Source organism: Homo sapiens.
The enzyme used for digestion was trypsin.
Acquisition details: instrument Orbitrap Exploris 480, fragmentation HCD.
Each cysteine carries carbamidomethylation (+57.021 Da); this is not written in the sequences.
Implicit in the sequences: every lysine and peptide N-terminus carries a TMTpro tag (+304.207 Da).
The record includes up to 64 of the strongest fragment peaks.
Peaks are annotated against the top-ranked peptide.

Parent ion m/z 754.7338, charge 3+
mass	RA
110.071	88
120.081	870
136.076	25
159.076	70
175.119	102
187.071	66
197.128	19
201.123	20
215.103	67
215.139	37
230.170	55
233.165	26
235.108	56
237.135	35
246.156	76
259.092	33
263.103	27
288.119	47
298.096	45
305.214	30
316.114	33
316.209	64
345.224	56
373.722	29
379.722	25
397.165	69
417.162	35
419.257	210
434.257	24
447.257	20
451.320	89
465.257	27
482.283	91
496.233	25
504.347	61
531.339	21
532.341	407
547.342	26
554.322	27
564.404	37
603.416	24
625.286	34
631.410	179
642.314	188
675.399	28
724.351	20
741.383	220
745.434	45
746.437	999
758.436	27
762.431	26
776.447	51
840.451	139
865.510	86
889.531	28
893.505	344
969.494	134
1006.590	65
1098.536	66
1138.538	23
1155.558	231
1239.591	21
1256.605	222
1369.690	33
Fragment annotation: 110.071 is H immonium, 120.081 is F immonium, 159.076 is int. TG, 175.119 is y1, 187.071 is int. GE, 197.128 is int. LT-H2O, 215.103 is int. VD, 215.139 is int. LT, 235.108 is int. DF-CO, 237.135 is int. HV, 246.156 is y2, 259.092 is int. EE, 263.103 is int. DF, 288.119 is int. TGE, 298.096 is int. CH, 305.214 is cleaved tag, 316.114 is int. GEE, 345.224 is y3, 397.165 is int. VCH, 417.162 is int. TGEE, 419.257 is b1, 465.257 is y4-NH3, 482.283 is y4, 496.233 is int. VVCH, 504.347 is a2, 532.341 is b2, 603.416 is a3, 625.286 is y5-NH3, 631.410 is b3, 642.314 is y5, 724.351 is y6-NH3, 741.383 is y6, 746.437 is b4, 840.451 is y7, 865.510 is a5, 893.505 is b5, 969.494 is y8, 1006.590 is b6, 1098.536 is y9, 1138.538 is y10-NH3, 1155.558 is y10, 1256.605 is y11, 1369.690 is y12
Call: NLVDFLTGEEVVCHVAR
Certainty: secure, 99%
Alternatives: none
Mods: only the fixed ones | Chemical formula: C93[13C]7H161N25[15N]2O30S | Calculated mass: 2261.1799 Da | Matched intensity: 89% | Cleavages seen: 16 of 16 | Source protein: Large ribosomal subunit protein mL44 (MRPL44, Q9H9J2) | Location: 155-171 | Taxon: Homo sapiens | Observed mass: 2261.180 Da | Order taken from the database: none